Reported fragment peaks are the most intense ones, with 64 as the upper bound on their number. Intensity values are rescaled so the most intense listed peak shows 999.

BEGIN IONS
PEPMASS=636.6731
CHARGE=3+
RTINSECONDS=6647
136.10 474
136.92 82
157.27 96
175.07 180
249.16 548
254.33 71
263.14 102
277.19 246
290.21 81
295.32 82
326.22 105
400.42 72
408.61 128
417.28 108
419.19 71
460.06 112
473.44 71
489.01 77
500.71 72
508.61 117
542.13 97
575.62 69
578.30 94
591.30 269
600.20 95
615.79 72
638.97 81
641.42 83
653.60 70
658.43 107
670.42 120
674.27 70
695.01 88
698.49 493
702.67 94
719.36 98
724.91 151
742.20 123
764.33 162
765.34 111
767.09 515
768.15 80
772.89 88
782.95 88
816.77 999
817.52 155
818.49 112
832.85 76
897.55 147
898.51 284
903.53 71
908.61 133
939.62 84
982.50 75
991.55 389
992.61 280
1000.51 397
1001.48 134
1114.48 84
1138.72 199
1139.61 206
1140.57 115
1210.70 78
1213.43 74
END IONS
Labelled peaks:
175.07: y1 +R
591.30: y5
719.36: y6 +Q
903.53: y8 +SP
1000.51: y9 +P
500.71: y9++
1210.70: y11 +PL
698.49: b7
908.61: b9 +PL
982.50: y9-H2O
417.28: a4
670.42: a7
136.10: Imm-Y
1001.48: y9 13C
Top hit: YPLAPGVPLPSPQDLMGR (very high)
PTMs: none; Chemical formula: C87H138N22O24S; Precursor mass error: -0.0 ppm; Matched intensity: 26%; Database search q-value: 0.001; Protein match: 1-phosphatidylinositol 4,5-bisphosphate phosphodiesterase beta-3 (PLCB3, Q01970); Position in protein: 445-462; Taxon: Homo sapiens; Precursor neutral mass: 1906.997 Da; Residues the ladder does not order: Y1-V7, P8-L9, S11-P12, D14-G17

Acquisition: Organism: Homo sapiens. Proteins were proteolysed with trypsin. Data were collected with HCD fragmentation on Orbitrap Eclipse. Low-resolution MS/MS; allow 0.5 m/z on fragment masses.